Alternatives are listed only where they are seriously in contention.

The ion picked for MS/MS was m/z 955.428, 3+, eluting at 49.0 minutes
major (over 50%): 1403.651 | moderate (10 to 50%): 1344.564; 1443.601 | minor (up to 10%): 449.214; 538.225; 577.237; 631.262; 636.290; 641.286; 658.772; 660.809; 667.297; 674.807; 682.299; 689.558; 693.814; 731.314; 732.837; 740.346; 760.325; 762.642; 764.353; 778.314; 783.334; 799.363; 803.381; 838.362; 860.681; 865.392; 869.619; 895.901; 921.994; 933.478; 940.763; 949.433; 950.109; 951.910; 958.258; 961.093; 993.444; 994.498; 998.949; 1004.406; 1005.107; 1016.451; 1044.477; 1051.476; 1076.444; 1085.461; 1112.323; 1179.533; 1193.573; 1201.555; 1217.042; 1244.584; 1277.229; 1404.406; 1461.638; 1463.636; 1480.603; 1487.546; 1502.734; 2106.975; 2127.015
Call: W(+15.99)M(+15.99)QVSNPEAGETVPGGQAQTGASTESGR
Match confidence: possible, 40%
Annotated peaks: 577.237 is b4+, 636.290 is y6+, 693.814 is y15-NH3++, 764.353 is y8+, 778.314 is b6+, 865.392 is y9+, 949.433 is parent-H2O+++, 993.444 is y10+, 1004.406 is b8+, 1344.564 is b12-H2O+, 1403.651 is y15+, 1443.601 is b13-H2O+, 1461.638 is b13+, 1502.734 is y16+

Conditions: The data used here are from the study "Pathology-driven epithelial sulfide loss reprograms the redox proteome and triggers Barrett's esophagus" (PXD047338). This sample is of Homo sapiens origin. Sample conditions: material: esophageal biopsy. Protease: trypsin. These spectra were measured on timsTOF Pro 2.